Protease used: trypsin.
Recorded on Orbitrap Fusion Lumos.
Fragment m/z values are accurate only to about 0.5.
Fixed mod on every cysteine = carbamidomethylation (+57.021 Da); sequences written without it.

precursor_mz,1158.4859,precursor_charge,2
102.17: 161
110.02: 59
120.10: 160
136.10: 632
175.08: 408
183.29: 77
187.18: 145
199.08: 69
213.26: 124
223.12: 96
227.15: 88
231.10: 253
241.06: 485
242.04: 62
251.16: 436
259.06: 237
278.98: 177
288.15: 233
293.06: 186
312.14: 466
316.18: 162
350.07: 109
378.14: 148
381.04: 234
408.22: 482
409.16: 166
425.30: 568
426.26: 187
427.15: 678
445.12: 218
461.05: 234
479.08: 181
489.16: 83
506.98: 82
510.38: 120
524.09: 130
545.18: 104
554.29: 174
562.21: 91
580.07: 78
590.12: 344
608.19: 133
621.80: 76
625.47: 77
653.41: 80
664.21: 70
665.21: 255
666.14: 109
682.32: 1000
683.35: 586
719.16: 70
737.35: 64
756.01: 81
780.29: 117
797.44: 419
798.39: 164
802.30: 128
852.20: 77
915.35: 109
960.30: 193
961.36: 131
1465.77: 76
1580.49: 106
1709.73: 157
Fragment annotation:
- 682.32: y5
- 427.15: b4-H2O
- 136.10: Y immonium
- 683.35: y5 13C
- 425.30: y3
- 241.06: b2-H2O
- 408.22: y3-NH3
- 312.14: b3-H2O
- 797.44: y6
- 175.08: y1
- 590.12: b5-H2O
- 665.21: y5-NH3
- 231.10: a2
- 259.06: b2
- 288.15: y2
- 445.12: b4
- 960.30: y7
- 426.26: y3 13C
- 554.29: y4
- 409.16: y3-NH3 13C
- 798.39: y6 13C
- 120.10: F immonium
- 608.19: b5
- 961.36: y7 13C
- 780.29: y6-NH3
- 666.14: y5-NH3 13C
- 580.07: a5
- 852.20: b7
- 664.21: y5-H2O
- 719.16: b6-H2O
- 737.35: b6
- 110.02: H immonium
Candidate: EEADYEDDFLEYDQEHIR, probability 99%
Modified residues: none; Formula: C100H138N24O40; Monoisotopic mass: 2314.9502 Da; Matched intensity: 69%; Bond coverage: 12 of 17; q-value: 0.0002; Observed mass: 2314.957 Da; Residues the ladder does not order: A3-D4, D8-E11